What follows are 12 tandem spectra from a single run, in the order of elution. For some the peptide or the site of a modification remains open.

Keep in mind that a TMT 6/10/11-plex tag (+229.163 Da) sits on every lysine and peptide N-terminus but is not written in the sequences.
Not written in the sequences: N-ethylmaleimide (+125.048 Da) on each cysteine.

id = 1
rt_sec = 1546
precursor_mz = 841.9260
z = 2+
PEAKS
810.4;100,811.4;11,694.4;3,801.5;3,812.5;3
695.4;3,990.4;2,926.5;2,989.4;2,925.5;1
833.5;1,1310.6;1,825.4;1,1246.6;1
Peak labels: y6 694.4 | b8 989.4
Peptide call: GSPQAGM[+15.9949]DLSFATR
Estimated confidence: toss-up
Precursor neutral mass: 1681.837 Da

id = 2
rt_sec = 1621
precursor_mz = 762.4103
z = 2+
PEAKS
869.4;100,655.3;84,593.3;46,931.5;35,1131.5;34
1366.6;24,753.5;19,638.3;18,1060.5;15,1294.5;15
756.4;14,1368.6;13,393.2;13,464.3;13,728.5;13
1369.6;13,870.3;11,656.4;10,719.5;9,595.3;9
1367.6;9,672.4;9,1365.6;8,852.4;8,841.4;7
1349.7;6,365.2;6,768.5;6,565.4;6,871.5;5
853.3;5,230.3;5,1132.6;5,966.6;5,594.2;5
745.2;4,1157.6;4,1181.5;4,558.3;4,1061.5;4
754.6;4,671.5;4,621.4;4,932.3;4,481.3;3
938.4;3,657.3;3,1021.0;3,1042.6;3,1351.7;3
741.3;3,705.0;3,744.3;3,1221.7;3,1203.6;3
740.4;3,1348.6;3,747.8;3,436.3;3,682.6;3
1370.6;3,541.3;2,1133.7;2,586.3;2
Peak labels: b5 869.4 | y6 655.3 | b3 593.3 | y8 931.5 | y10 1131.5 | precursor-H2O++ 753.5 | y6-NH3 638.3 | y9 1060.5 | b4 756.4 | b1 393.2 | b2 464.3 | a4 728.5 | b5 isotope 870.3 | y6 isotope 656.4 | b5-NH3 852.4 | b10 1349.7 | a1 365.2 | y7 768.5 | a3 565.4 | b5-NH3 isotope 853.3 | b6 966.6 | b3 isotope 594.2 | y5 558.3 | y9 isotope 1061.5 | y8 isotope 932.3 | y9-H2O 1042.6 | b9 1221.7 | b9-H2O 1203.6 | a2 436.3 | y5-NH3 541.3
Peptide call: YAEYLPPSAQR
Estimated confidence: near certain
Elemental formula: C67[13C]4H107N16[15N]O20
Theoretical neutral mass: 1522.7983 Da
Explained intensity: 71%
Species: Mus musculus
Precursor neutral mass: 1522.806 Da
Order taken from the database: P7-A9

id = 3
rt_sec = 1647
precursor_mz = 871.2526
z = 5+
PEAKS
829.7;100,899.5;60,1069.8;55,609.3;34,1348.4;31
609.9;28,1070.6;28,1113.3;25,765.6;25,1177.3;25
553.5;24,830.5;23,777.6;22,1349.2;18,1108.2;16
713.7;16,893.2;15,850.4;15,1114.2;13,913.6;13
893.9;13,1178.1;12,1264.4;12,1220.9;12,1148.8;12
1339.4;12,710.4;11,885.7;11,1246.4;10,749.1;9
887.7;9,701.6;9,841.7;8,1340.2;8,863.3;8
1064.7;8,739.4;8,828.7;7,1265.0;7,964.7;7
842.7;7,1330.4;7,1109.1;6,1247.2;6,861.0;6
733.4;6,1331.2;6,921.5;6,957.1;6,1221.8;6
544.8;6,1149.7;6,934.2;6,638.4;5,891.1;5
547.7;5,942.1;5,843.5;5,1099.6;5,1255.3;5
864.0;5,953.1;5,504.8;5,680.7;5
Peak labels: b11++ 829.7 | y29+++ 899.5 | y22++ 1069.8 | b7++ 609.3 | y29++ 1348.4 | y23++ 1113.3 | b10++ 765.6 | y25++ 1177.3 | y16++ 777.6 | b18++ 1108.2 | y22+++ 713.7 | b13++ 913.6 | y27++ 1264.4 | y26++ 1220.9 | y24++ 1148.8 | y29-H2O++ 1339.4 | y18++ 885.7 | y15++ 749.1 | b9++ 701.6 | b17++ 1064.7 | y20++ 964.7 | b14++ 957.1 | b6++ 544.8
Peptide call: KANSTQEPSQQPASSGASPLSASEGPESPGSSRPSVAGLR
Estimated confidence: very likely
Elemental formula: C175[13C]8H301N53[15N]2O67
Theoretical neutral mass: 4351.2046 Da
Explained intensity: 57%
Species: Mus musculus
Precursor neutral mass: 4351.227 Da
Order taken from the database: K1-Q6, P8-S9, P12-A13, P19-L20, S21-A22, S23-E24, P26-R40

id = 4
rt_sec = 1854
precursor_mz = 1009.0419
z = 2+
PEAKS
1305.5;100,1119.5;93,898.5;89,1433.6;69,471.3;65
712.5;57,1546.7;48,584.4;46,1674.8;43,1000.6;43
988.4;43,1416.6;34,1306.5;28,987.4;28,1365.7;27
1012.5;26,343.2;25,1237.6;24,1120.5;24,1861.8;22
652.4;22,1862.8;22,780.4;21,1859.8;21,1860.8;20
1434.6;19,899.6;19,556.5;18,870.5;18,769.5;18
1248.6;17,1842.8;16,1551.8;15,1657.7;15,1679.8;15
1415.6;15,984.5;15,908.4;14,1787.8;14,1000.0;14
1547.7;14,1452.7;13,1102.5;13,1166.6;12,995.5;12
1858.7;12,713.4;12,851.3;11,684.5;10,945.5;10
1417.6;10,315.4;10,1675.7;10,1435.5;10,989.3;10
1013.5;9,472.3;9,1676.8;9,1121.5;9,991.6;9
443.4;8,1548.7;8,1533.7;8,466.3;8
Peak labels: y12 1305.5 | y10 1119.5 | b6 898.5 | y13 1433.6 | b2 471.3 | b4 712.5 | y14 1546.7 | b3 584.4 | y15 1674.8 | y12 isotope 1306.5 | y9-H2O 987.4 | b11 1365.7 | b7 1012.5 | b1 343.2 | b10 1237.6 | y10 isotope 1120.5 | y5 652.4 | y6 780.4 | y13 isotope 1434.6 | b6 isotope 899.6 | a3 556.5 | a6 870.5 | b5 769.5 | y11 1248.6 | b13 1551.8 | b14 1679.8 | a7 984.5 | y8 908.4 | precursor-H2O++ 1000.0 | y14 isotope 1547.7 | b12 1452.7 | y10-NH3 1102.5 | b9 1166.6 | b7-NH3 995.5 | b4 isotope 713.4 | y7 851.3 | a4 684.5 | a1 315.4 | y15 isotope 1675.7 | b7 isotope 1013.5 | b2 isotope 472.3 | a2 443.4 | b13-H2O 1533.7 | y3 466.3
Peptide call: LQIQGENPGAQSVQYR
Estimated confidence: near certain
Elemental formula: C84[13C]4H142N25[15N]O28
Theoretical neutral mass: 2016.0591 Da
Explained intensity: 77%
Species: Mus musculus
Precursor neutral mass: 2016.069 Da
Order taken from the database: Y15-R16

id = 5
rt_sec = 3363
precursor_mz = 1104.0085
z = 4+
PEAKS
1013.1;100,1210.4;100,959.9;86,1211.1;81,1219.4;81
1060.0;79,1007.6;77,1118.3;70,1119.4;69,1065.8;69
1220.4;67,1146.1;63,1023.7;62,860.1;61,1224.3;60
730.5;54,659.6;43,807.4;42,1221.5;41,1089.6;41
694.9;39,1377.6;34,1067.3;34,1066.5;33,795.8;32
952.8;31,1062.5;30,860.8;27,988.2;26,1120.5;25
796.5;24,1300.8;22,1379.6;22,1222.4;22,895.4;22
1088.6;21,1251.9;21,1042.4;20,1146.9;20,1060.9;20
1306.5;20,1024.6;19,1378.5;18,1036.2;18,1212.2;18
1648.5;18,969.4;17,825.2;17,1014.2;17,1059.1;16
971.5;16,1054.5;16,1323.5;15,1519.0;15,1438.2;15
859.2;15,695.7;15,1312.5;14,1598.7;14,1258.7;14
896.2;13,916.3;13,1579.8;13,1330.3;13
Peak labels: b22++ 1210.4 | y10 1219.4 | y9 1118.3 | y10 isotope 1220.4 | b21++ 1146.1 | b19++ 1023.7 | b15++ 860.1 | b12++ 730.5 | b10++ 659.6 | b11++ 694.9 | y12 1377.6 | b13++ 795.8 | b18++ 988.2 | b16++ 895.4 | y12 isotope 1378.5 | b30++ 1648.5 | b27++ 1519.0 | b23++ 1258.7
Peptide call: NPHVQQAAQNAAMGAAQGAMNQPQTQYSATPNYTYSNEM
Estimated confidence: very likely
Elemental formula: C182[13C]4H283N54[15N]O64S3
Theoretical neutral mass: 4411.9848 Da
Explained intensity: 36%
Species: Mus musculus
Precursor neutral mass: 4412.005 Da
Order taken from the database: N1-N10, G14-A15, Q17-G18, M20-N21, Q24-Y27, S28-A29, P31-M39

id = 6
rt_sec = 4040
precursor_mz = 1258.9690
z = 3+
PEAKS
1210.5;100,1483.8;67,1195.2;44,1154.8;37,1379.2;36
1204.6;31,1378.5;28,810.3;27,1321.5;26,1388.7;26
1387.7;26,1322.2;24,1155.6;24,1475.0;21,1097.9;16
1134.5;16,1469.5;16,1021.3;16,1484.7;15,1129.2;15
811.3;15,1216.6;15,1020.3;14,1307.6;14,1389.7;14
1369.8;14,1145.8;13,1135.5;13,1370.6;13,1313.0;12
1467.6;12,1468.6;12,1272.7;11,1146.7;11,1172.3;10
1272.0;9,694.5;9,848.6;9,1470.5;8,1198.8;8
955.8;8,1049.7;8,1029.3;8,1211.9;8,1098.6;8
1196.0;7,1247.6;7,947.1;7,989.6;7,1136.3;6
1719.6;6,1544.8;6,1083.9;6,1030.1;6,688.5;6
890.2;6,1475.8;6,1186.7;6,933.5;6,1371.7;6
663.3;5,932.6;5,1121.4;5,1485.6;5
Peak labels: b16++ 1154.8 | b20++ 1378.5 | y7 810.3 | b19++ 1321.5 | b8 isotope 1388.7 | b8 1387.7 | b15++ 1097.9 | y10 1134.5 | y7 isotope 811.3 | y11-NH3 1216.6 | y9 1020.3 | b16-H2O++ 1145.8 | y10 isotope 1135.5 | y13 1467.6 | y13 isotope 1468.6 | b7 1272.7 | b8++ 694.5 | b13++ 955.8 | b14++ 1029.3 | b2 688.5 | y16++ 933.5 | b4 932.6
Peptide call: TKPFPWGDGNHTLFHNPHVNPLPTGYEDE
Estimated confidence: near certain
Elemental formula: C168[13C]8H250N42[15N]2O49
Theoretical neutral mass: 3773.8632 Da
Explained intensity: 35%
Species: Mus musculus
Precursor neutral mass: 3773.885 Da
Order taken from the database: T1-K2, P3-F4, P5-G7, G9-L13, P17-V19, P21-L22, P23-E29

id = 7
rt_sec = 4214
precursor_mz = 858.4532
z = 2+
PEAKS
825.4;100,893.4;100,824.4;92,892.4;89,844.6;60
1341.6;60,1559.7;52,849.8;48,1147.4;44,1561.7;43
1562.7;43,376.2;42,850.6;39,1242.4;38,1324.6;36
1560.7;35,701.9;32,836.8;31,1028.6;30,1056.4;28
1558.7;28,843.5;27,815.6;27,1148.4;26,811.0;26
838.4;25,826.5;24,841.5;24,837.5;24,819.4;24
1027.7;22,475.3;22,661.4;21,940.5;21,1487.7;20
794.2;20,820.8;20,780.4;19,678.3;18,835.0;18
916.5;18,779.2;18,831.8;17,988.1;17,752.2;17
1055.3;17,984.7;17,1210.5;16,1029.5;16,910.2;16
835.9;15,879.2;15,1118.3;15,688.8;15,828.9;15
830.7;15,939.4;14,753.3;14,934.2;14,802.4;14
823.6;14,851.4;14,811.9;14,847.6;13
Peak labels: y4 824.4 | b5 892.4 | precursor-H2O++ 849.8 | y1 376.2 | y2 475.3 | y3 661.4 | b3 678.3 | b6 1055.3 | y5 939.4
Peptide call: YGCVDYWVK
Estimated confidence: very likely
Elemental formula: C76[13C]8H120N14[15N]2O20S
Theoretical neutral mass: 1714.8795 Da
Explained intensity: 19%
Species: Mus musculus
Precursor neutral mass: 1714.892 Da
Order taken from the database: Y1-C3

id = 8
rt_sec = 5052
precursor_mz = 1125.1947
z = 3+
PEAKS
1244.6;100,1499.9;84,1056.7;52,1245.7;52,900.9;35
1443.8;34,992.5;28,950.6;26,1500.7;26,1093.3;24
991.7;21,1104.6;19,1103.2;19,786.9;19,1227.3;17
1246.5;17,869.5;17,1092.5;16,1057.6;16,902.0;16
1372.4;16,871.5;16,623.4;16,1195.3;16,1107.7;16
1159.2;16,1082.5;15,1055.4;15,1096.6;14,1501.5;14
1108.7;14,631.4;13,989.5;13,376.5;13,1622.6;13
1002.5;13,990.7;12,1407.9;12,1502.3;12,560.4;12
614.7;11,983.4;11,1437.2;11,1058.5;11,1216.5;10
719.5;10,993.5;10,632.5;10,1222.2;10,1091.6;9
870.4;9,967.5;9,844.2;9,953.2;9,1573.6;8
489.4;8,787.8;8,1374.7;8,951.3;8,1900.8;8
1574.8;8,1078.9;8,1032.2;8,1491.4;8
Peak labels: y11 1244.6 | b24++ 1499.9 | b14-H2O++ 1056.7 | y11 isotope 1245.7 | b12++ 950.6 | b7-H2O 1092.5 | b21++ 1372.4 | a7 1082.5 | y4 631.4 | y8 989.5 | y1 376.5 | b22++ 1407.9 | y3 560.4 | y16++ 983.4 | b4 719.5 | y2 489.4 | b24-NH3++ 1491.4
Peptide call: MTEQPM[+15.9949]M[+15.9949]CAYCVTEPSAGSDVAAIK
Estimated confidence: toss-up
Runners-up: M[+15.9949]TEQPM[+15.9949]MCAYCVTEPSAGSDVAAIK [long shot]; M[+15.9949]TEQPMM[+15.9949]CAYCVTEPSAGSDVAAIK [long shot]
The peaks do not settle the modification site.
Species: Mus musculus
Precursor neutral mass: 3372.562 Da

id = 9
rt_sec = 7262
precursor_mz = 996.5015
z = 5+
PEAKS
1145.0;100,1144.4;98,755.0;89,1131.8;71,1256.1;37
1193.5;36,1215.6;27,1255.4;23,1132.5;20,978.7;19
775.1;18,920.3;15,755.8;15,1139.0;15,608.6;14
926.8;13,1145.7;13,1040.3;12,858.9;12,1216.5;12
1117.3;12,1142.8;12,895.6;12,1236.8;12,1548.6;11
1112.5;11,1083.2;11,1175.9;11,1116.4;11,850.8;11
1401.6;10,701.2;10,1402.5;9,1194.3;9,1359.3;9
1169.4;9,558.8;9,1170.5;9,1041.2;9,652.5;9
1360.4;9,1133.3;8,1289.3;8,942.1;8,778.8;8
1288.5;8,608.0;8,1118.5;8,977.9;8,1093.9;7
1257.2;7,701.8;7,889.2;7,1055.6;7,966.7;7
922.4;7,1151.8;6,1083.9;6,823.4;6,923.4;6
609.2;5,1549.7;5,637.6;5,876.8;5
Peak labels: y28+++ 1144.4 | y17++ 1131.8 | y29+++ 1193.5 | b19++ or b8 1215.6 | b5 920.3 | y6 or y25+++ 1040.3 | b11 1548.6 | y16++ or y26+++ 1083.2 | b7 1116.4 | b10 1401.6 | b10 isotope 1402.5 | b22++ 1359.3 | y32+++ 1288.5 | y14++ 977.9 | b11 isotope 1549.7
Peptide call: EMDSCPVVGEFPSQNDINLSEAPPLPQPEVIHNMTEFKR
Estimated confidence: very likely
Elemental formula: C213[13C]8H343N53[15N]2O69S3
Theoretical neutral mass: 4977.4393 Da
Explained intensity: 33%
Species: Mus musculus
Precursor neutral mass: 4977.471 Da
Order taken from the database: E1-C5, P6-V7, V8-E10, P12-A22, P23-L25, P26-R39

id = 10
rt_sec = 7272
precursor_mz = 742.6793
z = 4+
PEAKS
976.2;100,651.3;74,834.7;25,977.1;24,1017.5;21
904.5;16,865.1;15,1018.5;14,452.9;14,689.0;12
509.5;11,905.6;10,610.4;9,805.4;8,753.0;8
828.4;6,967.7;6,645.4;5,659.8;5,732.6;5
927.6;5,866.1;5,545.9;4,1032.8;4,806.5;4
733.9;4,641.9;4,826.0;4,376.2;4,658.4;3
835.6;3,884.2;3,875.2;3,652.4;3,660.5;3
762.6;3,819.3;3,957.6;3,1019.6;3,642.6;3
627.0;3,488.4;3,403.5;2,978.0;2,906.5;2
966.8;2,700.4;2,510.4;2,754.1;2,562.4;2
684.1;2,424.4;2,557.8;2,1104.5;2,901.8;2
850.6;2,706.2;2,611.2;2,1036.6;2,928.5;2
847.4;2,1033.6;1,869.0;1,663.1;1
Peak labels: y12++ 976.2 | y12+++ or b10++ 651.3 | y9++ 834.7 | b7 1017.5 | b6 904.5 | b7 isotope 1018.5 | b6++ 452.9 | y13+++ 689.0 | b7++ 509.5 | b6 isotope 905.6 | y6++ 610.4 | b5 805.4 | b11++ 732.6 | y11++ 927.6 | y13++ 1032.8 | b5 isotope 806.5 | y1 376.2 | b4 658.4 | y10++ 884.2 | y4-H2O 957.6
Peptide call: VISEFVIPSVYWVEDQNKK
Estimated confidence: near certain
Elemental formula: C131[13C]12H222N27[15N]3O37
Theoretical neutral mass: 2966.6726 Da
Explained intensity: 69%
Species: Mus musculus
Precursor neutral mass: 2966.688 Da
Order taken from the database: V1-E4, W12-V13, E14-K18

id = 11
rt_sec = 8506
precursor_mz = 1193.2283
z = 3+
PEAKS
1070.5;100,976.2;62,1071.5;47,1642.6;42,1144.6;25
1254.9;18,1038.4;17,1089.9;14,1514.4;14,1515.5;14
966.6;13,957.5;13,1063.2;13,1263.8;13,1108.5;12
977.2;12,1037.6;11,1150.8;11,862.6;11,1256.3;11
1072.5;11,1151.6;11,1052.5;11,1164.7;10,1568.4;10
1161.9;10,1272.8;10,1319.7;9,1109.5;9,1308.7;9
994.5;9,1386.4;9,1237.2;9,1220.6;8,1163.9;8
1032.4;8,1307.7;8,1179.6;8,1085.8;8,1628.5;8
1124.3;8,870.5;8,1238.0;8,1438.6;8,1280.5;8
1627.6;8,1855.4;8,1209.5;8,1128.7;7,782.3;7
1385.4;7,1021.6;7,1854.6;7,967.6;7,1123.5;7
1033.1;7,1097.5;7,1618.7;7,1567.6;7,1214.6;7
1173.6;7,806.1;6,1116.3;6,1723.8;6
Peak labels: b8 or y8 1070.5 | b16++ 976.2 | b27++ 1642.6 | b21++ 1254.9 | y12 1514.4 | y12 isotope 1515.5 | b7 957.5 | b14++ 862.6 | y10 1256.3 | b8-H2O 1052.5 | b19++ 1161.9 | b17++ 1032.4 | y13 isotope 1628.5 | b6 870.5 | y13 1627.6 | y15 isotope 1855.4 | b5-NH3 782.3 | y11 1385.4 | y15 1854.6 | b14 1723.8
Peptide call: LQVDNASLPQADEIQVIEEADEEEEQMFE
Estimated confidence: very likely
Elemental formula: C149[13C]4H238N35[15N]O60S
Theoretical neutral mass: 3576.6504 Da
Explained intensity: 45%
Species: Mus musculus
Precursor neutral mass: 3576.663 Da
Order taken from the database: L1-A6, L8-I14, Q15-V16, A20-D21, E22-M27, F28-E29

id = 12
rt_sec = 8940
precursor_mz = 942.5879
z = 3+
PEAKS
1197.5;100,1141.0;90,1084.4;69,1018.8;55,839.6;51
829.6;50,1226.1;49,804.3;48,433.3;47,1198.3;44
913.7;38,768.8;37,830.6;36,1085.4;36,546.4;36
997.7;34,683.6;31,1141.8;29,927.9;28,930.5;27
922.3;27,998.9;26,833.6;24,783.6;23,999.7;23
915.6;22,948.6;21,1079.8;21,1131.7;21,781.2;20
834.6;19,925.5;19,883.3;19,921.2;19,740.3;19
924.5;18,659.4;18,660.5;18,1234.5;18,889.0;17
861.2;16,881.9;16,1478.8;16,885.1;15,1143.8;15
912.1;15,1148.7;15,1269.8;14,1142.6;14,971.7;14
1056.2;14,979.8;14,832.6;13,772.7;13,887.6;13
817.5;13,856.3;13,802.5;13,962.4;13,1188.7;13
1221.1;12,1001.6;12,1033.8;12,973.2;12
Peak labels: b24++ 1197.5 | b23++ 1141.0 | b22++ 1084.4 | b21-H2O++ 1018.8 | b17++ 839.6 | y6 829.6 | b25++ 1226.1 | b16++ 804.3 | y2 433.3 | b15++ 768.8 | y3 546.4 | b13++ 683.6 | y7 or y18++ 930.5 | b19++ or b8-H2O 948.6 | b9 1079.8 | y9-NH3 or b23-H2O++ 1131.7 | b14++ 740.3 | y4 659.4 | b14 1478.8 | y9 1148.7 | y5 772.7 | y15++ 802.5 | y8 1001.6
Peptide call: LSIPAALALGSAALGAAFATGLLLGK
Estimated confidence: near certain
Elemental formula: C126[13C]8H227N29[15N]2O34
Theoretical neutral mass: 2824.7196 Da
Explained intensity: 51%
Species: Mus musculus
Precursor neutral mass: 2824.742 Da
Order taken from the database: L1-L9, G10-S11, A19-T20

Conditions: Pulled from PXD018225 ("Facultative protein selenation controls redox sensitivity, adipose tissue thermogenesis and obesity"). Organism: Mus musculus. The peptides come from proteins digested with trypsin. The spectra come from LTQ Orbitrap Velos, and fragmentation was by CID. Expect fragment mass errors of up to 0.5 m/z.